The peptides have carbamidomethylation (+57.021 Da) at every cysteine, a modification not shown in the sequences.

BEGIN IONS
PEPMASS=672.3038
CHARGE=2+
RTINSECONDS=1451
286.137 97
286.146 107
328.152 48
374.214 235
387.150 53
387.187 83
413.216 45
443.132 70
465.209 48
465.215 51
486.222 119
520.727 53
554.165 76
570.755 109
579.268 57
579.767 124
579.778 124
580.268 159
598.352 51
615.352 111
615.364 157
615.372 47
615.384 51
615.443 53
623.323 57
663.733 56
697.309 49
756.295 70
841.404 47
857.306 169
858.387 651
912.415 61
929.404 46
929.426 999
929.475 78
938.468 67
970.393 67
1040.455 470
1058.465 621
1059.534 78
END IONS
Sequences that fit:
  DAVEAY[Phospho]QLAQR	confident
PTMs: phosphorylation on Y6; Mass error: +0.9 ppm; Cleavages seen: 7 of 10; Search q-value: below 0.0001; Species: Homo sapiens; Measured neutral mass: 1342.593 Da
Assignments: b3 at 286.14, y2-NH3 at 286.15, y3 at 374.21, AY[Phospho]Q internal at 443.13, y7(2+) at 465.22, b5 at 486.22, y8-H2O(2+) at 520.73, y9-NH3(2+) at 570.76, y9(2+) at 579.27, y5 at 615.35, prec-H3PO4(2+) at 623.32, b7 at 857.31, y6 at 858.39, y7 at 929.43, b8 at 970.39, y8-H2O at 1040.46, y8 at 1058.47

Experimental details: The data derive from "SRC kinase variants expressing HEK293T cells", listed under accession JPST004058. Organism of origin: Homo sapiens. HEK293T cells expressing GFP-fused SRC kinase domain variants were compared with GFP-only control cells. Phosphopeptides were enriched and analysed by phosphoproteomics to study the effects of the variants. The sample: strain: HEK293T; material: cell lysate; extract: TiO2 phosphopeptide enrichment. The peptides result from digestion with trypsin.